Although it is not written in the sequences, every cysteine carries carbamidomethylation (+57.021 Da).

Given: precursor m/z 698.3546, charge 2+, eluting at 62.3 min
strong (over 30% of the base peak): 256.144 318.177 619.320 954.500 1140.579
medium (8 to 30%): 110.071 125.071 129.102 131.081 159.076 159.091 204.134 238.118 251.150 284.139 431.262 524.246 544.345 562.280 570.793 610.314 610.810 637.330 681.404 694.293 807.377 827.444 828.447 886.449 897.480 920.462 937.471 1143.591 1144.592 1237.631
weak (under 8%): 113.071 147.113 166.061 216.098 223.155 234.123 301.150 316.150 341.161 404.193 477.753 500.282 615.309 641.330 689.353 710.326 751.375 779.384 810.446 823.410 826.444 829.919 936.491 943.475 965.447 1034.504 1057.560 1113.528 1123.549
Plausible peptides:
1. GTPWGSEHLINGK, probability 99%
Calculated mass: 1394.6943 Da; Error: +0.3 ppm; Source protein: carbonic anhydrase (CA14, A0AAA9SVP0); Protein positions: 116-128
Peak labels: y1 147.113, y2 204.134, y3 318.177, y4 431.262, y5 544.345, y6 681.404, y7 810.446, y8 897.480, y9 954.500, y9++ 477.753, y10 1140.579, y10++ 570.793, y11 1237.631, y11++ 619.320, b2 159.076, b9 965.447, y1-H2O 129.102, y3-NH3 301.150, y9-H2O 936.491, y9-NH3 937.471, y10-NH3 1123.549, y10-NH3++ 562.280, y11-H2O++ 610.314, y11-NH3++ 610.810, b3-H2O 238.118, a2 131.081, p-H2O++ 689.353, int(HL-CO) 223.155, int(HL) 251.150, int(PW-CO) 256.144, int(PW) 284.139, int(PWG) 341.161, int(PWGSEH) 694.293, H immonium 110.071, W immonium 159.091

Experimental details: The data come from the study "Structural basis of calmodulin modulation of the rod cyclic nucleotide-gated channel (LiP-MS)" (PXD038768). Species of origin: Bos taurus. Sample conditions: material: rod outer segment membranes. Digest: trypsin. Acquisition details: instrument Orbitrap Exploris 480, fragmentation HCD.